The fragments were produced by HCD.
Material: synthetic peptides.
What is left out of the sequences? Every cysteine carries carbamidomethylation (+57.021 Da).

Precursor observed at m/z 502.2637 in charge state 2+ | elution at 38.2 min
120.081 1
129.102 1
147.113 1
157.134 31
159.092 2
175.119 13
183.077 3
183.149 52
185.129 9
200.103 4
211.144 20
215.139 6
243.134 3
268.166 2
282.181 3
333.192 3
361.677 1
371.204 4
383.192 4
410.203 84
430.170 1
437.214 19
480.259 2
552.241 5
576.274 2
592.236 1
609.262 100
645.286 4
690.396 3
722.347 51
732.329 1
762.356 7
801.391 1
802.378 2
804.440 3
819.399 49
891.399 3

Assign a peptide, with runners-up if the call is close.
ALPLGDFDR - secure

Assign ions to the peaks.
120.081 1 immonium F
129.102 1 ?
147.113 1 ?
157.134 31 a2
159.092 2 ?
175.119 13 y1
183.077 3 ?
183.149 52 LP-28 internal
185.129 9 b2
200.103 4 ?
211.144 20 LP internal
215.139 6 ?
243.134 3 ?
268.166 2 PLG internal
282.181 3 b3
333.192 3 ?
361.677 1 y6^2
371.204 4 ?
383.192 4 PLGD internal
410.203 84 y7^2
430.170 1 ?
437.214 19 y3
480.259 2 ?
552.241 5 y4
576.274 2 ?
592.236 1 y5-17
609.262 100 y5
645.286 4 PLGDFD internal
690.396 3 ?
722.347 51 y6
732.329 1 ?
762.356 7 ?
801.391 1 y7-18
802.378 2 y7-17
804.440 3 ?
819.399 49 y7
891.399 3 ?

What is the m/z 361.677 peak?
The m/z 361.677 peak is y6^2, meaning the last 6 residues (LGDFDR), charge 2+.